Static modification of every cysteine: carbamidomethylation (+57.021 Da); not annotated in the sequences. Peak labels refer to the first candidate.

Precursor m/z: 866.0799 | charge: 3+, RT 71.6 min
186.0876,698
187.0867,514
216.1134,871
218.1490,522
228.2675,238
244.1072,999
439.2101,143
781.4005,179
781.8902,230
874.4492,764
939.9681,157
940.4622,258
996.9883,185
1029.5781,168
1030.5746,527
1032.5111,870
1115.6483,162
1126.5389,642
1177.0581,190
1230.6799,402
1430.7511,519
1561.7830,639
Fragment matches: 218.15 = y2, 1115.65 = y10, 1230.68 = y11, 1430.75 = y13, 1561.78 = y14, 781.40 = y14++, 874.45 = y16++, 939.97 = y17++, 996.99 = y18++, 1032.51 = y19++, 1126.54 = y21++, 1177.06 = y22++, 244.11 = b2, 216.11 = a2, 186.09 = int AN, 940.46 = y17++ iso1
First choice: GWTGMANMSVMAEDLSLLRDEAAK, 0.90
Mods: none
Error: +1.8 ppm
Explained intensity: 82%
Bond coverage: 11 of 23
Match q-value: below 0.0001
Order not shown by the fragments: G1-W2, G4-M5, S9-V10, A12-E13, L15-A22, A23-K24

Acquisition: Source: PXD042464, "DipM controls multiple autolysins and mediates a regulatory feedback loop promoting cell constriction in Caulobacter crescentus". Sample: Caulobacter vibrioides. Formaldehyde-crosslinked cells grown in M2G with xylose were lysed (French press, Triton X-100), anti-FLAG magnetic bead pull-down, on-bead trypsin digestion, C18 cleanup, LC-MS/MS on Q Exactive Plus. Protease for the digest: trypsin. Recorded with HCD fragmentation (instrument: Q Exactive Plus).